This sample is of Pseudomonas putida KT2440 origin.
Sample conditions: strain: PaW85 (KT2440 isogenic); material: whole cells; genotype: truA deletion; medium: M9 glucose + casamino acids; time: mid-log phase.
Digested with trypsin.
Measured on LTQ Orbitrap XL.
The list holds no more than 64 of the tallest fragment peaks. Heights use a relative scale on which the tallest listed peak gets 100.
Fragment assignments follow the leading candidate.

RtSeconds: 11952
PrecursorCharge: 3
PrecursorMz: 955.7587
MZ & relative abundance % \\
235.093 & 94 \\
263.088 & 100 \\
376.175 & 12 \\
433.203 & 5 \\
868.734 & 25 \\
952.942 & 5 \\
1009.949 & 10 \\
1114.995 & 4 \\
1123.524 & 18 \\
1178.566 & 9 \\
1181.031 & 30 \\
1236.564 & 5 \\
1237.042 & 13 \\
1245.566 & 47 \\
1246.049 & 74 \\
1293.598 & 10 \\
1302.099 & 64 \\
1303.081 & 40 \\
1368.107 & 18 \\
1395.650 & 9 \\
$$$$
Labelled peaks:
235.093 → a2
263.088 → b2
376.175 → b3
433.203 → y4
1009.949 → y16^2
1114.995 → y18-17^2
1123.524 → y18^2
1181.031 → y19^2
1236.564 → b20-18^2
1237.042 → b20-17^2
1245.566 → b20^2
1293.598 → y21-17^2
1302.099 → y21^2
1395.650 → y11
Likeliest peptide: MMLEDNLDEHIEHFDRYMLGKND, probability 0.90
PTMs: none
Formula: C122H185N33O41S3
Theoretical neutral mass: 2864.2568 Da
Mass error: -0.9 ppm
From protein: DUF3144 domain-containing protein (PP_2053, Q88L82)
Organism: Pseudomonas putida
Residues the ladder does not order: N6-L7, D8-E12, H13-L19, K21-D23